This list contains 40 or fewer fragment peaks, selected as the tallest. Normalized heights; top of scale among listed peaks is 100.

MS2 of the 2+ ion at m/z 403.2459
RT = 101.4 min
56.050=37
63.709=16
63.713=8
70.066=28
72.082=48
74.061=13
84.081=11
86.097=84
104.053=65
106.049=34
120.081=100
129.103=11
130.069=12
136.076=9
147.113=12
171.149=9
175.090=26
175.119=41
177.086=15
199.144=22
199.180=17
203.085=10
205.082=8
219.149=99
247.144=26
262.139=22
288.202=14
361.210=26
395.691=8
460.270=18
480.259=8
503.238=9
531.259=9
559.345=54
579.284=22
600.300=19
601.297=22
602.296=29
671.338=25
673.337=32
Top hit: FVVVVDK
Estimated probability: 99%
Modifications: none
Theoretical neutral mass: 804.4745 Da
Explained intensity: 38%
Bond coverage: 4 of 6
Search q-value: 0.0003
Annotated peaks: 147.113 -> y1 +K, 262.139 -> y2 +D, 361.210 -> y3 +V, 559.345 -> y5 +VV, 247.144 -> b2 +FV, 129.103 -> y1-H2O, 219.149 -> a2, 72.082 -> immonium V, 84.081 -> immonium K-NH3, 120.081 -> immonium F

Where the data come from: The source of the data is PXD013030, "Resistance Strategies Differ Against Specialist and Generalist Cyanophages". Experimental condition: organism: Synechococcus; treatment: cyanophage infection. Protein cleavage by trypsin. Acquisition: HCD on Q Exactive.